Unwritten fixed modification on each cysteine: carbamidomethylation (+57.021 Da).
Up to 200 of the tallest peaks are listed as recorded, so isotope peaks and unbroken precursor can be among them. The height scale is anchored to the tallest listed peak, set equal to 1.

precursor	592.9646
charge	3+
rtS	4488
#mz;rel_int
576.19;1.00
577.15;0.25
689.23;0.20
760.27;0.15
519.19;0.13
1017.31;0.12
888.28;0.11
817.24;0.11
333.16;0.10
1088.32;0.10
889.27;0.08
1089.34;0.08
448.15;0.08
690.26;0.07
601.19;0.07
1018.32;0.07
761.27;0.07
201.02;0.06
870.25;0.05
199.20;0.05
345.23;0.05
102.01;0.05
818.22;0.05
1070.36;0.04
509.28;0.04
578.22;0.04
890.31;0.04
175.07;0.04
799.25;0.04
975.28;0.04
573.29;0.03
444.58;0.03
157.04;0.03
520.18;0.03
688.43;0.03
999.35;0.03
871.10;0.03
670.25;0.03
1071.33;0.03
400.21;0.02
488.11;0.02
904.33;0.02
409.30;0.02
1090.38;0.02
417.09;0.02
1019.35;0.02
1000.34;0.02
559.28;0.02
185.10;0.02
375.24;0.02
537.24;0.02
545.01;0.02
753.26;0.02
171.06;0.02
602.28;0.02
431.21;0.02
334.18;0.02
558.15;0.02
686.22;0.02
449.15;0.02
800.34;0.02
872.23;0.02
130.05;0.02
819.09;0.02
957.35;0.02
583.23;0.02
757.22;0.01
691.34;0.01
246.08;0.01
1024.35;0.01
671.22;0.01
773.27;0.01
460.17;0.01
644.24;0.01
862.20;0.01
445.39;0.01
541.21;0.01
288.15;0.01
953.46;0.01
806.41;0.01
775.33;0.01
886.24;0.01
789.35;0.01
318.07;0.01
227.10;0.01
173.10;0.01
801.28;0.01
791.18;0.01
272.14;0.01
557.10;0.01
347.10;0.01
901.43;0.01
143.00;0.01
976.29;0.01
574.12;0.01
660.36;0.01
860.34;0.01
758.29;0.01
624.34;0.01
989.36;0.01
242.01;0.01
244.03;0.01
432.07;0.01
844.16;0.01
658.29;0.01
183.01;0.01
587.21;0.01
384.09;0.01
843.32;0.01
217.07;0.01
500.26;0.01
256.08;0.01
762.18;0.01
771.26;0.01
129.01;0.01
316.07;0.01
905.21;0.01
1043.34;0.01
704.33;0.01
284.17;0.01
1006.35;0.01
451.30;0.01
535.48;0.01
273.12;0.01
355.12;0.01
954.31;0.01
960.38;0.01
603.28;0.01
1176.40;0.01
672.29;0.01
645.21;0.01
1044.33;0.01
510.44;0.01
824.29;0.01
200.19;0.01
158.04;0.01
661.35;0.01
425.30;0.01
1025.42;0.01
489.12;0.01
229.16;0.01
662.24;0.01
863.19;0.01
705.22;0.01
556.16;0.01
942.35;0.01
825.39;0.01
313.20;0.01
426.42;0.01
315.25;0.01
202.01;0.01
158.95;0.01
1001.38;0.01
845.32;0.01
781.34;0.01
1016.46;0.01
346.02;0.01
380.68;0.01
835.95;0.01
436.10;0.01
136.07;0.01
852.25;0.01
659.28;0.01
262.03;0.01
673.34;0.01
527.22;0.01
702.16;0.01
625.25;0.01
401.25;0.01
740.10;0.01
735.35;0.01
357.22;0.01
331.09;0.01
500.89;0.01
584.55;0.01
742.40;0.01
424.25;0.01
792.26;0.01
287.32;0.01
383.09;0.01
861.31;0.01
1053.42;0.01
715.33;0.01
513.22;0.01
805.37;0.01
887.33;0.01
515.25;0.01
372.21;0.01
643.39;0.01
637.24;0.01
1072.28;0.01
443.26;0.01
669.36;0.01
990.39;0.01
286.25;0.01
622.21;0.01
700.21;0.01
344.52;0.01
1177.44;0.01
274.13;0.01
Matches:
1. LLGM[Oxidation]GLSEAEAIGADSAR | 0.99
Modified residues: oxidation on M4
Molecular formula: C73H125N21O28S
Precursor error: -0.2 ppm
Bonds covered: 10 of 17
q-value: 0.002
Observed mass: 1775.872 Da
Order taken from the database: L1-G5, L6-E8, S16-A17
Marked peaks: y1-H2O at 157.04; y1 at 175.07; y3 at 333.16; b9²⁺ at 444.58; y4 at 448.15; y4 isotope at 449.15; b5 at 488.11; b5 isotope at 489.12; b10²⁺ at 509.28; y5 at 519.19; y5 isotope at 520.18; y6 at 576.19; y6 isotope at 577.15; b7-H2O at 670.25; b7-H2O isotope at 671.22; y7 at 689.23; y7 isotope at 690.26; y8 at 760.27; y8 isotope at 761.27; b8-H2O at 799.25; b8-H2O isotope at 800.34; b8 at 817.24; b8 isotope at 818.22; b9 at 888.28; b10-H2O at 999.35; b10-H2O isotope at 1000.34; b10 at 1017.31; b10 isotope at 1018.32; b11-H2O at 1070.36; b11 at 1088.32

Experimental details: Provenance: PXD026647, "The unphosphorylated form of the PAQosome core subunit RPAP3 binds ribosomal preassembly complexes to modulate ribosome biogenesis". Organism of origin: Homo sapiens. Conditions of this sample: strain: HEK293T; material: cells; extract: anti-FLAG affinity purification. Digestion enzyme: trypsin. Recorded on Orbitrap Fusion. Fragment tolerance: 0.5 m/z.